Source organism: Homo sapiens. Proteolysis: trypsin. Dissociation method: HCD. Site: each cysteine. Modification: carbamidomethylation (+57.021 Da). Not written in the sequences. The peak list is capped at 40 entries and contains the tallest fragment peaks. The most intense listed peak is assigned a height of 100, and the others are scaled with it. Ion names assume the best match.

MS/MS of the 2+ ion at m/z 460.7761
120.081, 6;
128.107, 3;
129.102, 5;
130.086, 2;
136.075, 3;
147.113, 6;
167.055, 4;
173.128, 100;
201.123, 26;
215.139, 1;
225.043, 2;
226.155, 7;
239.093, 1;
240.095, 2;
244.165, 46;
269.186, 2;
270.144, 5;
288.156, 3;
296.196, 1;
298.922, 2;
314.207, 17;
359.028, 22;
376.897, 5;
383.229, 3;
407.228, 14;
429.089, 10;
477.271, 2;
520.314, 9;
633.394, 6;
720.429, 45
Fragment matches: 173.128 a2, 244.165 y2, 720.429 y6, 201.123 b2, 314.207 internal-LSL, 407.228 y3, 520.314 y4, 226.155 y2-H2O, 147.113 y1, 633.394 y5, 129.102 y1-H2O, 270.144 b3-H2O, 136.075 imm(Y), 288.156 b3, 383.229 b4-H2O, 130.086 y1-NH3, 477.271 internal-SLLY, 296.196 internal-LSL-H2O
Matches: {"SLSLLYPK": "almost certain, 99%"}
Mods: none; Monoisotopic mass: 919.5379 Da; Mass error: -0.2 ppm; Intensity explained: 83%; Source protein: Lipid transferase CIDEC (CIDEC, Q96AQ7); Location: 7-14; Protein's organism: Homo sapiens; Precursor neutral mass: 919.538 Da